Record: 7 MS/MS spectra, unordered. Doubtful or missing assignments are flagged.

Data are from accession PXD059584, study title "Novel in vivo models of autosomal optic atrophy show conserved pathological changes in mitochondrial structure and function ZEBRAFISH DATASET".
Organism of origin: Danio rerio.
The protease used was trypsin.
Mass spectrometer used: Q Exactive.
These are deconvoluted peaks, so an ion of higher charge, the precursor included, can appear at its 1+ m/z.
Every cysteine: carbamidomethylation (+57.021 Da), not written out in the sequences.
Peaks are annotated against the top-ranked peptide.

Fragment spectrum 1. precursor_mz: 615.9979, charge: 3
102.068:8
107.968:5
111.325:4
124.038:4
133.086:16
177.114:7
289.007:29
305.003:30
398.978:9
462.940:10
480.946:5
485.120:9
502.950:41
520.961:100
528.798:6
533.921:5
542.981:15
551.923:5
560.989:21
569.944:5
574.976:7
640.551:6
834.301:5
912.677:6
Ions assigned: nothing assigned
Possible identities: unknown
Neutral mass: 1844.972 Da

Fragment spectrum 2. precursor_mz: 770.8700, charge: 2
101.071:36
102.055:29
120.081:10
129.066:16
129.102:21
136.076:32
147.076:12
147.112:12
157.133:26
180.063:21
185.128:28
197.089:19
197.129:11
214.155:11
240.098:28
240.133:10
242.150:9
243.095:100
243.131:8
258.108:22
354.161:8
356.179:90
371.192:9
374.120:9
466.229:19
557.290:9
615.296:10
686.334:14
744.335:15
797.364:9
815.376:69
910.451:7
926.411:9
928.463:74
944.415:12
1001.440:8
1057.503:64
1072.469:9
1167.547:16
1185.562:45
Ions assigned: nothing assigned
Possible identities: unidentified
Neutral mass: 1539.725 Da

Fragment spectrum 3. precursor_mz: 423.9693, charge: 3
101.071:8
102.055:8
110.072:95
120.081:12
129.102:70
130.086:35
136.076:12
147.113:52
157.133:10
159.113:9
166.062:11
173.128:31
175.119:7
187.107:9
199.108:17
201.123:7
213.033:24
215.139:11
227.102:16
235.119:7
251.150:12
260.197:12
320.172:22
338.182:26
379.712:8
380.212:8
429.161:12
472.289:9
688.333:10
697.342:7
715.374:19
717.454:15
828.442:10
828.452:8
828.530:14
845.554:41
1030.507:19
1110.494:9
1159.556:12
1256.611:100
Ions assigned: nothing assigned
Possible identities: unidentified
Neutral mass: 1268.886 Da

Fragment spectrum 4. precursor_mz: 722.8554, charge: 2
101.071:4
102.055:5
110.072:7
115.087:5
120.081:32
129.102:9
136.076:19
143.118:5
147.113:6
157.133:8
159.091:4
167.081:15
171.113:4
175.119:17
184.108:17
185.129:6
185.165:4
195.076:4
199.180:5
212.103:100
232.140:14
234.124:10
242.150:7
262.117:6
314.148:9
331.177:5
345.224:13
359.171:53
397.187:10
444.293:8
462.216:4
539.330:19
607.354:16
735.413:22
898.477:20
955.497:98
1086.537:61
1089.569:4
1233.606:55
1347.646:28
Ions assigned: 175.119 = y1 | 232.140 = y2 | 345.224 = y3 | 444.293 = y4 | 607.354 = y5 | 735.413 = y6 | 898.477 = y7 | 955.497 = y8 | 1086.537 = y9 | 1233.606 = y10 | 1347.646 = y11 | 212.103 = b2 | 359.171 = b3 | 195.076 = b2-NH3 | 184.108 = a2 | 331.177 = a3 | 143.118 = internal LG-CO | 171.113 = internal LG | 234.124 = internal NF-CO | 262.117 = internal NF | 101.071 = immonium Q | 120.081 = immonium F | 136.076 = immonium Y
Possible identities:
* PNFMGYQYVLGR (probable)
Neutral mass: 1443.696 Da

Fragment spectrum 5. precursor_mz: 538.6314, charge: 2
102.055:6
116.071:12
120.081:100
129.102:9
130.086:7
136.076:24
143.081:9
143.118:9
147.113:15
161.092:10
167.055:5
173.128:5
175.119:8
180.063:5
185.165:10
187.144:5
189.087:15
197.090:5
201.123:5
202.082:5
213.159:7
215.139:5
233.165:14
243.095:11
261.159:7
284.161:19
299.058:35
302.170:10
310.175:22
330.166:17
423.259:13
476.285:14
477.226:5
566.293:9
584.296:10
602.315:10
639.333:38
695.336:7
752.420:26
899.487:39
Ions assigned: nothing assigned
Possible identities: not identified
Neutral mass: 1075.248 Da

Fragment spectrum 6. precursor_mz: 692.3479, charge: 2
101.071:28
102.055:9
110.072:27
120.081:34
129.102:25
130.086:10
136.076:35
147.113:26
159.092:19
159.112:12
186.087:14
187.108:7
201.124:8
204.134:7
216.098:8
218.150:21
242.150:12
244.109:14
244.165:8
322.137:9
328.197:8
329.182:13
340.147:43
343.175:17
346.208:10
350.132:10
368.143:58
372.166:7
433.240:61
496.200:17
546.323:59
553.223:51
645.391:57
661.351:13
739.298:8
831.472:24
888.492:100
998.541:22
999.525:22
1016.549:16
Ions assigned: nothing assigned
Possible identities: unidentified
Neutral mass: 1382.681 Da

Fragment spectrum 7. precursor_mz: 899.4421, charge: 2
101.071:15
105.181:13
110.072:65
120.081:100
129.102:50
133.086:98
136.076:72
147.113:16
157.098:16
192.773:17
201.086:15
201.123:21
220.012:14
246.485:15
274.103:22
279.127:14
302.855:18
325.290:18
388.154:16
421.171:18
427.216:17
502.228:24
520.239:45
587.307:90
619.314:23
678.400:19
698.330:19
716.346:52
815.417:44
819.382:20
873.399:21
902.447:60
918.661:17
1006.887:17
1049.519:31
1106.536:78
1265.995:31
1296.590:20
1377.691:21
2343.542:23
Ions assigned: nothing assigned
Possible identities: not identified
Neutral mass: 1796.870 Da